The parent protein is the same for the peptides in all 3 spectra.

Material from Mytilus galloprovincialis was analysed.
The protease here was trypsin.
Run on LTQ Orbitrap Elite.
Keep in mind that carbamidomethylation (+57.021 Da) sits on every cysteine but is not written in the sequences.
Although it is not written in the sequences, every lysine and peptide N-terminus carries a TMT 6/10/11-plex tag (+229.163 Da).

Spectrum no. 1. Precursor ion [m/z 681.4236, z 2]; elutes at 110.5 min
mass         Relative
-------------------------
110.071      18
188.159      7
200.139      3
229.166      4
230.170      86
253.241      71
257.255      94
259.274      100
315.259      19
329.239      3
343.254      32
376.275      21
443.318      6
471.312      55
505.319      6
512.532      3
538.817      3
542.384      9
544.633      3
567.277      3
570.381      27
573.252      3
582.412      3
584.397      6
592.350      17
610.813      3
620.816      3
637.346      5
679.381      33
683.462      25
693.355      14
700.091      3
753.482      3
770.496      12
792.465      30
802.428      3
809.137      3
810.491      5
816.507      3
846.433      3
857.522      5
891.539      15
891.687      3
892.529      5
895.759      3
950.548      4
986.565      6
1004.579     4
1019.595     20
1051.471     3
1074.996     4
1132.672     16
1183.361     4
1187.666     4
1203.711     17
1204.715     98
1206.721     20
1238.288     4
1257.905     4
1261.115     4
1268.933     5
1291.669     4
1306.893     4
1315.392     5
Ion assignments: cleaved tag (230.170), a1 (315.259), b1 (343.254), y1 (376.275), a2 (443.318), b2 (471.312), y2 (505.319), a3 (542.384), b3 (570.381), y3 (592.350), y4 (679.381), b4 (683.462), b5 (770.496), y5 (792.465), b6 (857.522), y6 (891.539), b7 (986.565), y7 (1019.595)
Candidates:
* LQVLSSEK (confidence 99%)

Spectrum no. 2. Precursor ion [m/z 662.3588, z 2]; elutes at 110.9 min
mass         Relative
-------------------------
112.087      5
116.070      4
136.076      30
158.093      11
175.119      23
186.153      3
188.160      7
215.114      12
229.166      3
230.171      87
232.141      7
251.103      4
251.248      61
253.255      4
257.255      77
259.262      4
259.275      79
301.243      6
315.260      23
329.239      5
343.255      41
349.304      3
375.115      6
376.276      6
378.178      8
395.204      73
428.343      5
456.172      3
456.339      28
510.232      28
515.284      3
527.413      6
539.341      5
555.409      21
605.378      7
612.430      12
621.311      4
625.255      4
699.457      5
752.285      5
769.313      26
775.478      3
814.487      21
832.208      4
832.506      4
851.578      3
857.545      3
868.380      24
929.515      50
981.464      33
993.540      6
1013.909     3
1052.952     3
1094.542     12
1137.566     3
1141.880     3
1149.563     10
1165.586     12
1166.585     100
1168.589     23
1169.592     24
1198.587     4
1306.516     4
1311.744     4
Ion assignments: immonium R-NH3 (112.087), immonium Y (136.076), y1-NH3 (158.093), y1 (175.119), y2-NH3 (215.114), cleaved tag (230.171), y2 (232.141), a1 (315.260), b1 (343.255), internal-GSDD (375.115), y3-NH3 (378.178), y3 (395.204), a2 (428.343), b2 (456.339), y4 (510.232), a3 (527.413), b3 (555.409), b4 (612.430), y5 (625.255), b5 (699.457), y7-NH3 (752.285), y7 (769.313), b6 (814.487), y8 (868.380), b7 (929.515), y9 (981.464)
Candidates:
* LLVGSDDYGR (confidence 99%)

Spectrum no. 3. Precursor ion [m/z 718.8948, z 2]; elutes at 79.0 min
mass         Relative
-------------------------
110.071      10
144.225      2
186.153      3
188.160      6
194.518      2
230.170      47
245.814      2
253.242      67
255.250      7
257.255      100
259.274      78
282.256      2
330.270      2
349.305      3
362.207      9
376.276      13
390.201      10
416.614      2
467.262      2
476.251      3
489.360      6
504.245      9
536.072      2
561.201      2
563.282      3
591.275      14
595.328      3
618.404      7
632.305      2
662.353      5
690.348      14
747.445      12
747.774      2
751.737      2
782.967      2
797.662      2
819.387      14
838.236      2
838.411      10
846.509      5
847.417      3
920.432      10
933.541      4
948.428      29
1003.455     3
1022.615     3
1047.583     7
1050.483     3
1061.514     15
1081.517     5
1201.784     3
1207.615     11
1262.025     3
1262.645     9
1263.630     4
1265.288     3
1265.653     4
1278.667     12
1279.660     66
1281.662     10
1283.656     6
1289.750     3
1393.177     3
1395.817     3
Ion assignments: cleaved tag (230.170), a1 (362.207), y1 (376.276), b1 (390.201), a2 (476.251), y2 (489.360), b2 (504.245), a3 (563.282), b3 (591.275), y3 (618.404), a4 (662.353), b4 (690.348), y4 (747.445), b5 (819.387), y5 (846.509), a6 (920.432), y6 (933.541), b6 (948.428), y7 (1047.583), b7 (1061.514)
Candidates:
* CNSVEEIK (confidence 99%)

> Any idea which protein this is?
Spectrin alpha (MGAL_10B045158, A0A8B6D810).